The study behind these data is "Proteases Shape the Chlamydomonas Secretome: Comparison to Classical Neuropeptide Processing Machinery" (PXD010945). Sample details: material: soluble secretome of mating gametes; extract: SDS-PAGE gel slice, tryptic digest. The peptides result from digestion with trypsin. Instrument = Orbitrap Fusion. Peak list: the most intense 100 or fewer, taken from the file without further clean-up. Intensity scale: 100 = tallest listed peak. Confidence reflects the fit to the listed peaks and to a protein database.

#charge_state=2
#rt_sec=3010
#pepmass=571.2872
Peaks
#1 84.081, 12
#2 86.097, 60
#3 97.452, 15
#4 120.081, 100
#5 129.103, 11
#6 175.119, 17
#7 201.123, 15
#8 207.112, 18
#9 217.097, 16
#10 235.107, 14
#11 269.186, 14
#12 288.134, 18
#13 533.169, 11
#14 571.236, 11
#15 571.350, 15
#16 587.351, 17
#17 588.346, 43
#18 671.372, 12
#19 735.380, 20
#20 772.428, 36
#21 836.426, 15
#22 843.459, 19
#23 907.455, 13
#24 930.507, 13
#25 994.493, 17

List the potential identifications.
FSATM(+15.99)TNVVR
Confidence: 99%

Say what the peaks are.
Imm-F 120.081 | y5 588.346 | y7-CH4SO 772.428 | y6 735.380 | y8-CH4SO 843.459 | a2 207.112 | b3-H2O 288.134 | y9 994.493 | y1 175.119 | b2-H2O 217.097 | y7 836.426 | b2 235.107 | y8 907.455

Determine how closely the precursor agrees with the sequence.
We calculate m/z 571.2871, so the error is +0.1 ppm.